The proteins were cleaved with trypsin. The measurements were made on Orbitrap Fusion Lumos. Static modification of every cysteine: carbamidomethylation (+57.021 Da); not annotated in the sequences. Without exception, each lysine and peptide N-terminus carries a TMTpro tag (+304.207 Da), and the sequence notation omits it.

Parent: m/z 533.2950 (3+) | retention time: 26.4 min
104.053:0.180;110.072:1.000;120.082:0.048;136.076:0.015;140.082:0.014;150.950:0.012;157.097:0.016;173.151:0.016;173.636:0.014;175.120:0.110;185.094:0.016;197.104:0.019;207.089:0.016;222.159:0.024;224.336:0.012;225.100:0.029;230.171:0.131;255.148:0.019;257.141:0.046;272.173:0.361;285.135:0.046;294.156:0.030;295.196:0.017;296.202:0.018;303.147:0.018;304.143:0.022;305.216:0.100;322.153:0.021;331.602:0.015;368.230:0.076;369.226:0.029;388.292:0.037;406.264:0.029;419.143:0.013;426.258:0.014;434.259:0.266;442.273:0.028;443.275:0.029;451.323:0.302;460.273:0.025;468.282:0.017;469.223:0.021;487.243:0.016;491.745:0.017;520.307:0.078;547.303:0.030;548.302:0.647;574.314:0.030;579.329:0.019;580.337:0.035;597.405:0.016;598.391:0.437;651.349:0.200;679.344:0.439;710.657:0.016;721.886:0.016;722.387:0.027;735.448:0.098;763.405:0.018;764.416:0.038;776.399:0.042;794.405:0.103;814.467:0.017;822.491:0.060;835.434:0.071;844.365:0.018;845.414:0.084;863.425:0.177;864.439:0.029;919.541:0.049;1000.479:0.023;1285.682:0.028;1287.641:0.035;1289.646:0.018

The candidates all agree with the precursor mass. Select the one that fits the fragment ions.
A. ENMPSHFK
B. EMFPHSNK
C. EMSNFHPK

Which one? A, ENMPSHFK. Matched b and y fragment ions: 13 for A, 2 for B and 2 for C.

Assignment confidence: very strong, 99%
Annotated peaks:
y1+ 451.323
y2+ 598.391
y3+ 735.448
y3++ 368.230
y4+ 822.491
y5+ 919.541
y5++ 460.273
b1+ 434.259
b2+ 548.302
b3+ 679.344
b4+ 776.399
b5+ 863.425
b6+ 1000.479
b5-H2O+ 845.414
b6-H2O++ 491.745
a1+ 406.264
a2+ 520.307
a3+ 651.349
a5+ 835.434
internal PS-CO 157.097
internal PS 185.094
internal SH-CO 197.104
internal SH-H2O 207.089
internal SH 225.100
internal HF-CO 257.141
internal HF 285.135
internal PSH-H2O 304.143
internal PSH 322.153
internal PSHF 469.223
immonium M 104.053
immonium H 110.072
immonium F 120.082
tag ion 305.216